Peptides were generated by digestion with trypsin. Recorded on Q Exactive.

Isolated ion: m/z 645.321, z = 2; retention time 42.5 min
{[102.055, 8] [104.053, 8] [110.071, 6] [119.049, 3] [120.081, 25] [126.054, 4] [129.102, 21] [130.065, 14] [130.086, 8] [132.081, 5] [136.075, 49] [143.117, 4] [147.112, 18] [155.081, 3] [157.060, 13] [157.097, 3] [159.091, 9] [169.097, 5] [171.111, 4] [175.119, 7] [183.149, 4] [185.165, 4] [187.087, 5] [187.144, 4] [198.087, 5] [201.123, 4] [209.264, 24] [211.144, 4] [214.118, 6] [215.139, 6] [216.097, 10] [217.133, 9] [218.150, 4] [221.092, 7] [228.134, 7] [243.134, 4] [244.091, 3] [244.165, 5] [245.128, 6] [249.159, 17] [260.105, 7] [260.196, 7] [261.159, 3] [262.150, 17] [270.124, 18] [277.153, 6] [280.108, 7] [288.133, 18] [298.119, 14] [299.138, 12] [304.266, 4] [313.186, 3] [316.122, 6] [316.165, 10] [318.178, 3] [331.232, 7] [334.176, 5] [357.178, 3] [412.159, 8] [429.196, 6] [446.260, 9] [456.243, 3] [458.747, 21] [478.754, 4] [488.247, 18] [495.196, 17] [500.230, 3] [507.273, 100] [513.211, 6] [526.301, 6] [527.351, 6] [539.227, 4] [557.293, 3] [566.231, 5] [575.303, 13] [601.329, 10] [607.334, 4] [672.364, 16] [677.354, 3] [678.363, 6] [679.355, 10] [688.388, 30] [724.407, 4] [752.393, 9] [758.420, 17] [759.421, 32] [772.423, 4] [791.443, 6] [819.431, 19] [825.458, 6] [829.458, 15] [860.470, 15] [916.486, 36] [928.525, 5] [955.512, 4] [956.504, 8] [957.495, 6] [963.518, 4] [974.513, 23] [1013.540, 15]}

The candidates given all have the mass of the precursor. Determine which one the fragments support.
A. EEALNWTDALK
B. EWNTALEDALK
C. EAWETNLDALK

EWNTALEDALK, choice B.

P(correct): 0.99
Annotation: 102.055 [a1+], 129.102 [y1-H2O+], 130.086 [y1-NH3+], 147.112 [y1+], 159.091 [W immonium], 260.196 [y2+], 288.133 [a2+], 298.119 [b2-H2O+], 331.232 [y3+], 412.159 [b3-H2O+], 429.196 [int. ALED], 446.260 [y4+], 478.754 [y9-H2O++], 513.211 [b4-H2O+], 557.293 [y5-H2O+], 575.303 [y5+], 688.388 [y6+], 759.421 [y7+], 860.470 [y8+], 956.504 [y9-H2O+], 957.495 [y9-NH3+], 974.513 [y9+]